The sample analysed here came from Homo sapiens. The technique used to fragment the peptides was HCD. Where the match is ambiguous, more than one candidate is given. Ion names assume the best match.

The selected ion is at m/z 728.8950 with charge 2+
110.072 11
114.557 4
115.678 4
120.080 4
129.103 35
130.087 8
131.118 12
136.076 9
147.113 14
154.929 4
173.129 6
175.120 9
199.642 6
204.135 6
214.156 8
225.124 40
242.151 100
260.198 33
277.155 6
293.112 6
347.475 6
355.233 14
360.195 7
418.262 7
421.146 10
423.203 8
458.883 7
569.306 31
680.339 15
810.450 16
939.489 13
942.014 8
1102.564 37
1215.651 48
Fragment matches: 110.07 immonium H, 129.10 y1-H2O, 130.09 y1-NH3, 136.08 immonium Y, 147.11 y1, 214.16 a2, 225.12 b2-NH3, 242.15 b2, 260.20 y2, 277.16 internal LY, 293.11 internal YE, 355.23 b3, 423.20 internal HGDL, 569.31 y5, 680.34 y6-NH3, 810.45 y7, 939.49 y8, 1102.56 y9, 1215.65 y10
Possible sequences: {"IQLYEIQHGDLK": "99%"}
Mods: none; Theoretical neutral mass: 1455.7722 Da; Precursor mass error: +2.2 ppm; Matched intensity: 82%; Protein: Dynein axonemal assembly factor 10 (DNAAF10, Q96MX6); Protein positions: 46-57; Protein's organism: Homo sapiens; Stretches of unproven order: I1-Q2, I6-Q7, H8-D10